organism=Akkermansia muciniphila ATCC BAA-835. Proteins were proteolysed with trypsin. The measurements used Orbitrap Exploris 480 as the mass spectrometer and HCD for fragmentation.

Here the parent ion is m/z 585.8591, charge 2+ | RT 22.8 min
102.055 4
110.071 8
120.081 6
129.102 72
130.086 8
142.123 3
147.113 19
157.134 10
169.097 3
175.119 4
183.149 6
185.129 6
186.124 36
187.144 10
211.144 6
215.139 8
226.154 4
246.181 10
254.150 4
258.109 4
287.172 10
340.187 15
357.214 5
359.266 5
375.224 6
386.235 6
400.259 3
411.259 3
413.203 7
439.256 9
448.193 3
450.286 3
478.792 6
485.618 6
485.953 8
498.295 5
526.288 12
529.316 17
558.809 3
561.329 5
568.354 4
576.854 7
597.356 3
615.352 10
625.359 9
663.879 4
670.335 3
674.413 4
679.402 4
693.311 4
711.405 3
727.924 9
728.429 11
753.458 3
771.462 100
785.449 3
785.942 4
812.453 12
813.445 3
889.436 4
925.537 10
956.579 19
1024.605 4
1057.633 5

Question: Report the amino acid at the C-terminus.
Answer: Lysine (K)

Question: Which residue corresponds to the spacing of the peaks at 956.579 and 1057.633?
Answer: For a gap of 101.054, the match is threonine (T), with residue mass 101.048.

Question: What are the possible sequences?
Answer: {"LTGKPLSDLVK": "99%"}

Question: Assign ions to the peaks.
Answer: 147.113 [y1]; 246.181 [y2]; 359.266 [y3]; 561.329 [y5]; 674.413 [y6]; 771.462 [y7]; 386.235 [y7²⁺]; 450.286 [y8²⁺]; 956.579 [y9]; 478.792 [y9²⁺]; 1057.633 [y10]; 529.316 [y10²⁺]; 215.139 [b2]; 400.259 [b4]; 812.453 [b8]; 925.537 [b9]; 1024.605 [b10]; 129.102 [y1-H2O]; 130.086 [y1-NH3]; 753.458 [y7-H2O]; 254.150 [b3-H2O]; 187.144 [a2]; 576.854 [prec-H2O²⁺]; 183.149 [internal-PL-CO]; 186.124 [internal-GK]; 211.144 [internal-PL]; 226.154 [internal-KP]; 287.172 [internal-TGK]; 413.203 [internal-PLSD]; 526.288 [internal-PLSDL]; 625.359 [internal-PLSDLV]

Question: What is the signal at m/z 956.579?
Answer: m/z 956.579: y9, the last 9 residues (GKPLSDLVK), charge 1+.

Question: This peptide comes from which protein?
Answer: N-acetylglucosamine-6-phosphate deacetylase (Amuc_0948, B2UQP5), residues 324 to 334.